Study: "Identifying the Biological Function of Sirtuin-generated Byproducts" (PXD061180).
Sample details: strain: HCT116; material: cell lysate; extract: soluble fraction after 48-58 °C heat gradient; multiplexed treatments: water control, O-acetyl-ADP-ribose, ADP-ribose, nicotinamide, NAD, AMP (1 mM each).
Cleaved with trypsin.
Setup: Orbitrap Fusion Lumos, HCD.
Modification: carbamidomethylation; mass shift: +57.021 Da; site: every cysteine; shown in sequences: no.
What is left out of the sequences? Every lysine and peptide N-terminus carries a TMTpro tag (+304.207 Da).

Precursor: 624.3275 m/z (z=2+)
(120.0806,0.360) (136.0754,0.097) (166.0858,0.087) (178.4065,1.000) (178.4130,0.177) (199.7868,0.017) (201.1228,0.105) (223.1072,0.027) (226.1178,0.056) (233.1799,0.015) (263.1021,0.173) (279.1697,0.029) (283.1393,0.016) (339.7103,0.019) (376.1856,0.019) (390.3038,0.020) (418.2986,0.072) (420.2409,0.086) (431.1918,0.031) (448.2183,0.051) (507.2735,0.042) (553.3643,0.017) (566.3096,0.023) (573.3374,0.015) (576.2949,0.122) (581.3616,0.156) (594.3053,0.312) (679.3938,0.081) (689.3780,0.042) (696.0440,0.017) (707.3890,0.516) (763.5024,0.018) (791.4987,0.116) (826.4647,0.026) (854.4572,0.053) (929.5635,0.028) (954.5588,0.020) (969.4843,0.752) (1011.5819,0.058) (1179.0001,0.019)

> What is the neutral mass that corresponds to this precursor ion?
In daltons, 1246.640, from (m/z − 1.00728) × 2.

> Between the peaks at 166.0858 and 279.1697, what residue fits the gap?
Measured gap 113.0839 versus residue mass 113.0841: a match to leucine or isoleucine (L/I).

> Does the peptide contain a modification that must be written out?
No, there is none to report.

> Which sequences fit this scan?
DSSLFDIF [0.99]

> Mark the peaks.
166.0858: y1
279.1697: y2
420.2409: b1
507.2735: b2
594.3053: b3
707.3890: b4
854.4572: b5
969.4843: b6
376.1856: y3-H2O
576.2949: b3-H2O
689.3780: b4-H2O
566.3096: a3
679.3938: a4
826.4647: a5
201.1228: SL internal
263.1021: FD internal
120.0806: immonium F

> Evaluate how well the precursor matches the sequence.
A theoretical m/z of 624.3276 puts the error at -0.1 ppm.

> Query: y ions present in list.
y1 and y2.

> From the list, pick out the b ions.
b1, b2, b3, b4, b5 and b6.

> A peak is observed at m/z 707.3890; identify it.
The annotation at m/z 707.3890 is b4, which stands for the first 4 residues (DSSL), charge 1+.